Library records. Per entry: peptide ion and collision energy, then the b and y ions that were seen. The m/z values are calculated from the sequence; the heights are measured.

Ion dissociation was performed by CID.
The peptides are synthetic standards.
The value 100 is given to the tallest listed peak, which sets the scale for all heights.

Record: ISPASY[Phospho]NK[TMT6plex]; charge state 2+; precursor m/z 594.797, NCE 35
369.213 2 b4+
376.276 3 y1+
456.245 1 b5+
490.319 3 y2+
494.739 100 y6++
538.255 5 y7++
699.275 1 b6+
733.348 3 y3+
813.318 1 b7+
820.380 7 y4+
891.417 1 y5+
988.470 2 y6+

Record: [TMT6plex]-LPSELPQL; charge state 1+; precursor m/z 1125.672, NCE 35
343.254 15 b1+
357.213 15 y3+
440.307 1 b2+
470.297 2 y4+
527.339 6 b3+
656.382 79 b4+
769.466 100 b5+
783.425 24 y7+
866.518 3 b6+
994.577 6 b7+

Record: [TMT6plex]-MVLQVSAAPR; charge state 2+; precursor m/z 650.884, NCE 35
272.172 9 y2+
343.209 7 y3+
361.211 51 b1+
414.246 8 y4+
421.248 2 y8++
460.279 48 b2+
470.782 6 y9++
501.278 26 y5+
573.363 41 b3+
600.346 76 y6+
701.422 61 b4+
728.405 33 y7+
800.490 33 b5+
841.489 78 y8+
887.522 20 b6+
940.557 100 y9+
958.559 22 b7+
1029.596 64 b8+
1126.649 12 b9+

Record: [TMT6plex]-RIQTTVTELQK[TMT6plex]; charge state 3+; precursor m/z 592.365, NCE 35
193.639 1 b1++
252.671 2 y2++
309.213 6 y3++
314.211 4 b3++
364.734 5 b4++
373.734 1 y4++
376.276 73 y1+
386.271 2 b1+
415.258 18 b5++
424.258 2 y5++
464.793 23 b6++
473.792 2 y6++
499.355 4 b2+
504.334 99 y2+
515.316 23 b7++
524.316 1 y7++
574.840 26 y8++
579.838 70 b8++
617.418 61 y3+
627.414 7 b3+
636.380 100 b9++
638.869 1 y9++
700.409 57 b10++
728.462 6 b4+
746.461 26 y4+
829.509 7 b5+
847.509 32 y5+
928.578 13 b6+
946.577 5 y6+
1029.625 5 b7+
1047.625 2 y7+
1158.668 11 b8+
1271.752 4 b9+

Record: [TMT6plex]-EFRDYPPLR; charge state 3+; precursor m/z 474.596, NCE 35
175.119 18 y1+
241.658 6 y4++
288.203 18 y2+
331.695 3 b3++
359.213 49 b1+
385.256 14 y3+
389.208 99 b4++
458.754 4 y7++
482.309 26 y4+
506.281 6 b2+
519.266 16 b6++
532.288 100 y8++
567.793 18 b7++
624.335 74 b8++
645.372 43 y5+
760.399 20 y6+
777.409 1 b4+

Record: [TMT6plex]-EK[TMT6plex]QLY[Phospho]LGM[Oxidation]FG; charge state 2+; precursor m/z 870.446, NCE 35
359.213 6 b1+
370.143 2 y3+
427.165 1 y4+
540.249 5 y5+
600.825 38 b5++
657.367 64 b6++
685.878 62 b7++
716.471 13 b2+
759.396 100 b8++
783.278 8 y6+
832.930 73 b9++
844.529 14 b3+
896.362 3 y7+
957.613 19 b4+
1024.421 2 y8+
1200.643 14 b5+
1313.727 6 b6+
1370.749 5 b7+
1381.679 5 y9+
1517.784 2 b8+